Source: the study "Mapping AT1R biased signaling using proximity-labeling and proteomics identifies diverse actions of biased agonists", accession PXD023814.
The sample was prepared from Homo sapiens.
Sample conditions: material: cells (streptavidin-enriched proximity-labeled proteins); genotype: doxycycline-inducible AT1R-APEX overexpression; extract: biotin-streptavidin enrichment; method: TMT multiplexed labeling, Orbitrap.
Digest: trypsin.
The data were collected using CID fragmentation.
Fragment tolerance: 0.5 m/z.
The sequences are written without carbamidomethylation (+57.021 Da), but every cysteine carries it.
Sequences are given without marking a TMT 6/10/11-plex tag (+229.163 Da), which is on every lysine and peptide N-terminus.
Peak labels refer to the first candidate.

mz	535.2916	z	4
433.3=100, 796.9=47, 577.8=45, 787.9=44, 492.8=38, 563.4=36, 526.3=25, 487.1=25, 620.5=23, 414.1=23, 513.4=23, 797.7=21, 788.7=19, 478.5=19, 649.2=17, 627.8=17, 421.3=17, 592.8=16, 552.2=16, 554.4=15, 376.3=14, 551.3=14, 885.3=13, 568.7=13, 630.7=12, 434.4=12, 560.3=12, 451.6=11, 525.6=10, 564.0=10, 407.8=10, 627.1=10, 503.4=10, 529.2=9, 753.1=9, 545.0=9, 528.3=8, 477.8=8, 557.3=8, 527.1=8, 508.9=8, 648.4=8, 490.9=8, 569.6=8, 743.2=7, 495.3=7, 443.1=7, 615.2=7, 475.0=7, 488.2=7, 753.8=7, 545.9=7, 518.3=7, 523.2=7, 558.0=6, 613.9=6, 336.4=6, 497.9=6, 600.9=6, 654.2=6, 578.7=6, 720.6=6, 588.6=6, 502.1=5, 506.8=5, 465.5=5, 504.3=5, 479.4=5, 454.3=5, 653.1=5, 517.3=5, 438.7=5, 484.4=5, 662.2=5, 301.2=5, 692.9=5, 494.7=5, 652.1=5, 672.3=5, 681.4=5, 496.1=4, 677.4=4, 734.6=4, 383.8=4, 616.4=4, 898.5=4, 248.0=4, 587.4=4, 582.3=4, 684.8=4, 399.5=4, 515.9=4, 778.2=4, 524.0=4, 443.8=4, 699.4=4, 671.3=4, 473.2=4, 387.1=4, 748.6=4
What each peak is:
y1	376.3
y2	433.3
y6++	421.3
y7++	477.8
y8++	513.4
y9++	577.8
y10++	627.8
b3	487.1
b5	699.4
b7	885.3
b8++	492.8
b9++	557.3
b10++	592.8
b11++	649.2
b14++	796.9
y3-H2O	528.3
y3-NH3	529.2
b14-H2O++	787.9
y2 isotope	434.4
b3 isotope	488.2
Suggested sequence: GTVPDDAVEALADSLGK with a sodium ion in place of a proton (+21.982 Da); the site is not settled
Probability: 90%
Protein: Calpastatin (CAST, P20810); Species: Homo sapiens; Precursor neutral mass: 2137.137 Da